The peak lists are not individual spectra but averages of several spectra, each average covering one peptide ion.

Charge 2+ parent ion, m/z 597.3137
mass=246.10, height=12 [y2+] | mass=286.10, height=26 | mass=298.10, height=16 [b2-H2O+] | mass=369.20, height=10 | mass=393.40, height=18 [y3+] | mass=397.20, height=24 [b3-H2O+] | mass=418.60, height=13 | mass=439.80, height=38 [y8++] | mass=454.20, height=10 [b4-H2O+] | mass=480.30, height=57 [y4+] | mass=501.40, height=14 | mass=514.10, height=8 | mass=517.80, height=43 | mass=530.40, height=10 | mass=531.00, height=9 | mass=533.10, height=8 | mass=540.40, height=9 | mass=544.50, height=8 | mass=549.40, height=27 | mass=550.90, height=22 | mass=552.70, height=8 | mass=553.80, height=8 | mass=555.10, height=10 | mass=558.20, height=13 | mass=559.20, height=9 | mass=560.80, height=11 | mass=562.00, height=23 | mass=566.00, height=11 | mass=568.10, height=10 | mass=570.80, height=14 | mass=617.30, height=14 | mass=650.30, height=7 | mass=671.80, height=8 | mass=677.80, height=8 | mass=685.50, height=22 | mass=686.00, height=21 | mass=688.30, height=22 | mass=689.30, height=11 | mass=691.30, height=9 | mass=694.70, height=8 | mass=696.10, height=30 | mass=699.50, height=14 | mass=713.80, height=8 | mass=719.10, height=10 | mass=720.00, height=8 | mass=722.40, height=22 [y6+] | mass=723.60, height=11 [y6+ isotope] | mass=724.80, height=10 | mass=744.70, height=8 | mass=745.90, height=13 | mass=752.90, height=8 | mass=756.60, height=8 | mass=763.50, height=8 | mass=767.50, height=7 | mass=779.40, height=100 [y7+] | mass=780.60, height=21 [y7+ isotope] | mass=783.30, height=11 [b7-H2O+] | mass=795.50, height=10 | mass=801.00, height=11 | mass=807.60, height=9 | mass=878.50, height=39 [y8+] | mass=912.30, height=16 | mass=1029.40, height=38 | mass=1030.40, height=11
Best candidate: EWVGELSFVK (secure)
Molecular formula: C57H84N12O16
Explained intensity: 36%

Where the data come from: Taxonomy: Schizosaccharomyces pombe. For these spectra the fragmentation method was CID. Expect fragment mass errors of up to 0.5 m/z.